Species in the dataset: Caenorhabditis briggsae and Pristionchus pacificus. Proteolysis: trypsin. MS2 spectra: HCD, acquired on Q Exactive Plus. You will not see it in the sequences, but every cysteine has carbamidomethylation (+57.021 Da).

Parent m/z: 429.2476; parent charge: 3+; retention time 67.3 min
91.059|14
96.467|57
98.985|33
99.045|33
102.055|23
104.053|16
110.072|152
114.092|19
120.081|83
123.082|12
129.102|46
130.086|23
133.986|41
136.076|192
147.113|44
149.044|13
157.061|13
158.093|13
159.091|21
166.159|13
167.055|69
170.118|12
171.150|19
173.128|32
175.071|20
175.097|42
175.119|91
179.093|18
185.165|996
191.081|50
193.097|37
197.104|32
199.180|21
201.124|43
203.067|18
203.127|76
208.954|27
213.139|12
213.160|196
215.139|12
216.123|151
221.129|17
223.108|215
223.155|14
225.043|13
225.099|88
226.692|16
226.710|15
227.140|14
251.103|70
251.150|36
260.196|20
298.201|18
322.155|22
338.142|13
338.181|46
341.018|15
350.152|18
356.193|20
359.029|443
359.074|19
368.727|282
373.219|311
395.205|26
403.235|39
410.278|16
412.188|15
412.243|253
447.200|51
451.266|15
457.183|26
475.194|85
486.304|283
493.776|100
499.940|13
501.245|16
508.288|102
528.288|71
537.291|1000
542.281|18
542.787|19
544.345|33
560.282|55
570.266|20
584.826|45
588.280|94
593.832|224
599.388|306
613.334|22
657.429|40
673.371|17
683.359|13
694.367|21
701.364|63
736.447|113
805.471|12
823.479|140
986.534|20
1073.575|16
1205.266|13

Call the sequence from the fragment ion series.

Precursor at m/z 429.2476 and 3+, hence neutral mass 1284.721 Da.

y series, C-terminal residue first, counted from water plus a proton (19.018):
y1 175.119: +156.101 = R
y3 373.219: +198.100 = a gap that fits P + T (order open)
y4 486.304: +113.085 = L/I
y5 599.388: +113.084 = L/I
y6 736.447: +137.059 = H
y7 823.479: +87.032 = S
y8 986.534: +163.055 = Y
y9 1073.575: +87.041 = S
From the last y ion to the intact peptide (MH+): 212.15 = a gap that fits L/I + V (order open)

These singly charged ions give only part of the sequence: [212.15 Da]SYSHLL[198.100 Da]R. L = Leu or Ile.

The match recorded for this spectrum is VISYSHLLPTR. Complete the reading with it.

The gap of 212.15 is VI, calculated 212.152.
The gap of 198.100 is PT, calculated 198.100.
Whole peptide: calculated 1284.719 Da, measured 1284.721.

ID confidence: almost certain
Assigned peaks: 175.119 is y1 +R; 373.219 is y3 +PT; 486.304 is y4 +L; 599.388 is y5 +L; 736.447 is y6 +H; 368.727 is y6++; 823.479 is y7 +S; 412.243 is y7++; 986.534 is y8 +Y; 493.776 is y8++; 1073.575 is y9 +S; 537.291 is y9++; 593.832 is y10++ +I; 213.160 is b2 +VI; 158.093 is y1-NH3; 356.193 is y3-NH3; 805.471 is y7-H2O; 403.235 is y7-H2O++; 528.288 is y9-H2O++; 584.826 is y10-H2O++; 185.165 is a2; 173.128 is IS-CO internal; 197.104 is SH-CO internal; 201.124 is IS internal; 223.108 is SY-CO internal; 223.155 is HL-CO internal; 225.099 is SH internal; 251.103 is SY internal; 251.150 is HL internal; 338.181 is SHL internal; 451.266 is SHLL internal; 475.194 is SYSH internal; 501.245 is YSHL internal; 110.072 is H immonium; 136.076 is Y immonium